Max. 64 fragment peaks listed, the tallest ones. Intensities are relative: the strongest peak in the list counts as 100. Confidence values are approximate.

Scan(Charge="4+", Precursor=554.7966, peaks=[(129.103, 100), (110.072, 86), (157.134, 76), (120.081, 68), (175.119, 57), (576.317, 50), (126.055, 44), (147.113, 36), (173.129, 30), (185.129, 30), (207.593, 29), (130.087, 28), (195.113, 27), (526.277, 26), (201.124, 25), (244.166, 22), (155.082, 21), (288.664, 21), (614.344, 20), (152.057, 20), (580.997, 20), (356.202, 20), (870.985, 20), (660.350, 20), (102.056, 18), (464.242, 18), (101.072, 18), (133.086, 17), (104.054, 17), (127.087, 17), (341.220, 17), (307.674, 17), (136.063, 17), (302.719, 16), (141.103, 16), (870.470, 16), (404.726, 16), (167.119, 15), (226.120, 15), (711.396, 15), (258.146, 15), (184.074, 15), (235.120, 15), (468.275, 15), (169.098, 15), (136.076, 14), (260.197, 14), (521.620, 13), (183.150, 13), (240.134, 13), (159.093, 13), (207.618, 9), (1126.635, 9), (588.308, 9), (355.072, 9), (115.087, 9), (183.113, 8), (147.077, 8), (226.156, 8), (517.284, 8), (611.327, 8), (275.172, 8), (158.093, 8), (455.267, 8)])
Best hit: LAPPPPRPPS(ph)PPKDLPGFQK (fairly high)
Modified residues: phosphorylation on S10; Precursor error: +0.8 ppm; Bond coverage: 6 of 19; Protein: Uncharacterized protein (NCU09030, Q7S2U5); Residues: 805-824; Organism: Neurospora crassa; Precursor neutral mass: 2215.157 Da; Residues the ladder does not order: L1-A2, P3-S10, P11-L15, G17-F18
Fragment annotation:
mz,ion
129.103,y1-18
157.134,a2
120.081,immonium F
576.317,y5
147.113,y1
185.129,b2
130.087,y1-17
288.664,y5^2
101.072,immonium Q
167.119,b2-18
258.146,y2-17
240.134,y4^2
1126.635,y10
275.172,y2

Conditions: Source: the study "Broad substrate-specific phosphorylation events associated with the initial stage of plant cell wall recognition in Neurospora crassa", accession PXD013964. The specimen is from Neurospora crassa. The protease used was trypsin. Mass spectrometer used: Q Exactive.